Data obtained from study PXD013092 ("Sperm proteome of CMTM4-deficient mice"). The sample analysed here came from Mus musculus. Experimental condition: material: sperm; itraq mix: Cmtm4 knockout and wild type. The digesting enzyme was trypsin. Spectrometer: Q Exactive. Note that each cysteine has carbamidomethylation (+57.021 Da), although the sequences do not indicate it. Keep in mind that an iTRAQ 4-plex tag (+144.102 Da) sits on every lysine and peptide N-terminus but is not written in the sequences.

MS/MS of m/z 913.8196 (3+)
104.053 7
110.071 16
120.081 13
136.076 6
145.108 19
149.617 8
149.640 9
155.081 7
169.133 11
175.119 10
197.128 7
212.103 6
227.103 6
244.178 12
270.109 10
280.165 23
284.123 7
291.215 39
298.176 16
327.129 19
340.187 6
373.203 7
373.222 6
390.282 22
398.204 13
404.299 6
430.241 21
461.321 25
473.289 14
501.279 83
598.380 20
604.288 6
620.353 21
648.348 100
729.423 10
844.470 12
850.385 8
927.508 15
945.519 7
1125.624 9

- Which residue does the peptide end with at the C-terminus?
  K, that is, lysine.

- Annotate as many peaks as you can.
  104.053 M immonium
110.071 H immonium
120.081 F immonium
145.108 tag ion
155.081 PG internal
169.133 PV-CO internal
197.128 PV internal
227.103 PE internal
244.178 b1
270.109 PGD internal
280.165 PVT-H2O internal
284.123 GPE internal
291.215 y1
298.176 PVT internal
327.129 PGDG internal
340.187 PEL internal
373.222 b2
390.282 y2
430.241 b3
461.321 y3
501.279 b4
598.380 y4
620.353 a5
648.348 b5
729.423 y5
844.470 b7
927.508 b8-H2O
945.519 b8
1125.624 y9

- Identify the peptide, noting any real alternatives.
  VEGAFPVTMLPGDGVGPELMHAVK
Match confidence: 0.99

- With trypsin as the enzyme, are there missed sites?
  No missed sites.

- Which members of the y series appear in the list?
  y1, y2, y3, y4, y5 and y9.